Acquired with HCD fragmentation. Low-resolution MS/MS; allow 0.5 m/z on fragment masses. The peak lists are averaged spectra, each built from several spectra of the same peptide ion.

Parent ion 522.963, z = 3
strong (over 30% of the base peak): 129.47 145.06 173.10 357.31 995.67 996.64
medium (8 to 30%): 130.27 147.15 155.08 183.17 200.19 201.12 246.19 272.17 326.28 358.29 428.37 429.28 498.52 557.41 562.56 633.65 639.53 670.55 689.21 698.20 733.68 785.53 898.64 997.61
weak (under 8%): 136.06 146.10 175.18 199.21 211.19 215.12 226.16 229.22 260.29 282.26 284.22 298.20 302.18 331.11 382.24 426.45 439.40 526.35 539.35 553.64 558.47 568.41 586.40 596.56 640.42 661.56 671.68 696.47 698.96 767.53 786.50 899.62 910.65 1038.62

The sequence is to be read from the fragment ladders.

From precursor m/z 522.963 and charge 3+, the neutral mass comes to 1565.867 Da.

The y series is read from the C-terminus and starts from water plus a proton (19.018):
y1 147.15: +128.13 = K/Q
y2 260.29: +113.14 = L/I
y3 357.31: +97.02 = P
y4 428.37: +71.06 = A
y5 557.41: +129.04 = E
y6 670.55: +113.14 = L/I
y7 785.53: +114.98 = D
y8 898.64: +113.11 = L/I
y9 995.67: +97.03 = P
Subtracting the last y ion from MH+: 571.20 = a gap (residues unknown)

Start at 1.007 (a proton) and follow the b series from the N-terminus:
b2 173.10: +172.09 = a gap that fits A + T, or D + G (order open)
b3 302.18: +129.08 = E

Between the cleavages of b 302.18 and y 995.67, by the precursor mass: 270.03 = a gap that fits N + R (order open)

Partial sequence: [gap 172.09]E[gap 270.03]PLDLEAPL(K/Q). Leu and Ile weigh the same, so both are written L.

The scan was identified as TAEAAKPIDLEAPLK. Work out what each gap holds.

172.09: TA, 172.085 by calculation
270.03: AAK, 270.169 by calculation
Calculated mass 1565.866 Da; observed 1565.867 Da.

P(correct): 99%
Fragment annotation: [(145.06, "a2"), (147.15, "y1"), (155.08, "b2-H2O"), (173.10, "b2"), (260.29, "y2"), (284.22, "b3-H2O"), (302.18, "b3"), (326.28, "b7-H2O++"), (357.31, "y3"), (358.29, "y3 iso1"), (428.37, "y4"), (498.52, "y9++"), (539.35, "y5-H2O"), (557.41, "y5"), (558.47, "y5 iso1"), (562.56, "y10++"), (633.65, "y12++"), (670.55, "y6"), (689.21, "y13-H2O++"), (698.20, "y13++"), (733.68, "y14++"), (767.53, "y7-H2O"), (785.53, "y7"), (786.50, "y7 iso1"), (898.64, "y8"), (899.62, "y8 iso1"), (995.67, "y9"), (996.64, "y9 iso1")]